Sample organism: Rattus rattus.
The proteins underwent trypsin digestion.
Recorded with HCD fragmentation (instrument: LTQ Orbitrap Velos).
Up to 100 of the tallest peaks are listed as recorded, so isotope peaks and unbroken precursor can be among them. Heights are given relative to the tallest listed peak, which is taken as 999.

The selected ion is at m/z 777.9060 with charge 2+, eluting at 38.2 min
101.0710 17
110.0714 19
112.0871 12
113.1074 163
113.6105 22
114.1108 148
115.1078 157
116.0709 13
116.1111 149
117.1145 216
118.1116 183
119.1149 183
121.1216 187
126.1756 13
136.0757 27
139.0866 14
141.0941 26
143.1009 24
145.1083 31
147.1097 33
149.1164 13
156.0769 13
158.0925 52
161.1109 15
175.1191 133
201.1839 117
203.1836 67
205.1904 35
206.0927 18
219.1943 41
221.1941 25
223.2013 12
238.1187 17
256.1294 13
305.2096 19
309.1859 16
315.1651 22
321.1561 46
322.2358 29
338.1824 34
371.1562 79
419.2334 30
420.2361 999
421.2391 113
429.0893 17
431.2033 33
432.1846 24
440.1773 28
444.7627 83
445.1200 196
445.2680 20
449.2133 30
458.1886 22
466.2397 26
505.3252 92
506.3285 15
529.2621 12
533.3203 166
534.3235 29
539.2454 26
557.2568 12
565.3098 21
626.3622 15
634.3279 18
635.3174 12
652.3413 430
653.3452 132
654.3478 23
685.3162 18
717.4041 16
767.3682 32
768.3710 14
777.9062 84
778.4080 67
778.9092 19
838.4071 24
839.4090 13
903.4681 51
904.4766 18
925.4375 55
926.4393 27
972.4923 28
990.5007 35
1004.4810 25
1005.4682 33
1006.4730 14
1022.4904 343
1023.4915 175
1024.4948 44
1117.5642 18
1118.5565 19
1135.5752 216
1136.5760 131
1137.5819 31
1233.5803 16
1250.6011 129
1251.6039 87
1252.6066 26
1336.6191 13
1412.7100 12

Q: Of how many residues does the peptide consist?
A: Residues: 11.

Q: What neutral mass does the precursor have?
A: 1553.797 Da, from (m/z − 1.00728) × 2.

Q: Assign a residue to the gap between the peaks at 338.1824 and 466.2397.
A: The peaks are 128.0573 apart, matching glutamine (Q) with residue mass 128.0586.

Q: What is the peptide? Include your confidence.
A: [+304.2054]-DLPSADSVQYR, very strong

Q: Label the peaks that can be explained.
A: 420.2361: b1; 652.3413: y5; 1022.4904: y9; 117.1145: reporter; 1135.5752: y10; 121.1216: reporter; 118.1116: reporter; 119.1149: reporter; 1023.4915: y9 isotope; 533.3203: b2; 113.1074: reporter; 115.1078: reporter; 116.1111: reporter; 114.1108: reporter; 175.1191: y1; 653.3452: y5 isotope; 1136.5760: y10 isotope; 421.2391: b1 isotope; 505.3252: a2; 777.9062: precursor²⁺; 371.1562: PSAD internal; 778.4080: precursor²⁺ isotope; 925.4375: y8; 158.0925: y1-NH3; 903.4681: b6; 321.1561: y2-NH3; 1024.4948: y9 2nd isotope; 990.5007: b7; 338.1824: y2; 1005.4682: y9-NH3; 767.3682: y6; 1137.5819: y10 2nd isotope; 449.2133: y3-NH3; 534.3235: b2 isotope; 972.4923: b7-H2O; 926.4393: y8 isotope; 136.0757: Imm-Y; 466.2397: y3; 1004.4810: y9-H2O; 838.4071: y7; 654.3478: y5 2nd isotope; 315.1651: SVQ internal; 458.1886: PSADS internal; 565.3098: y4; 1118.5565: y10-NH3; 305.2096: cleaved tag; 778.9092: precursor²⁺ 2nd isotope; 1117.5642: y10-H2O; 634.3279: y5-H2O; 904.4766: b6 isotope; 101.0710: Imm-Q; 238.1187: PSA-H2O internal; 717.4041: b4; 506.3285: a2 isotope; 768.3710: y6 isotope; 1006.4730: y9-NH3 isotope; 839.4090: y7 isotope; 256.1294: PSA internal; 557.2568: PSADSV internal; 635.3174: y5-NH3; 112.0871: Imm-R-NH3

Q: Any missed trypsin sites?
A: None present.

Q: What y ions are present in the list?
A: y1, y2, y3, y4, y5, y6, y7, y8, y9 and y10.